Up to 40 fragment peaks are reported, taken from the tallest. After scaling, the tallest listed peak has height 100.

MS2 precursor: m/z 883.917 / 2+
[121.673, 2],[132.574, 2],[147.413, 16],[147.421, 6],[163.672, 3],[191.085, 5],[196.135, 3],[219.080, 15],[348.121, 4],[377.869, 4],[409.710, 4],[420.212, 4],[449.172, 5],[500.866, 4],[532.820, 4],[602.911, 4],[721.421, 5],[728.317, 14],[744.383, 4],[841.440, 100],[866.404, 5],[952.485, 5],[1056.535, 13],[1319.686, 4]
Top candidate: M(ox)AETYVSQPPVQSEGK
Confidence: 0.90
Close rivals: none
Modified residues: oxidation on M1
Calculated monoisotopic mass: 1765.8193 Da
Cleavages seen: 7 of 15
Observed mass: 1765.819 Da
Assigned peaks: 191.085 -> a(2), 219.080 -> b(2), 348.121 -> b(3), 420.212 -> y(4), 449.172 -> b(4), 744.383 -> y(7), 841.440 -> y(8), 952.485 -> y(9)-NH3, 1056.535 -> y(10)

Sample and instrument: The study's record names Spodoptera frugiperda and Trichoplusia ni. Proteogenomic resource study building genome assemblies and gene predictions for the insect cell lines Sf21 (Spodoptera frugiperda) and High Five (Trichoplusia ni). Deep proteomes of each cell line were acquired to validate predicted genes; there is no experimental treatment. Conditions of this sample: strain: High Five; material: cells; extract: tryptic peptides, high pH reversed-phase prefractionated; method: MaxQuant Andromeda peak list, HCD FTMS. Peptides were generated by digestion with trypsin. Fragment m/z values are singly charged equivalents where a charge could be assigned, and as recorded otherwise.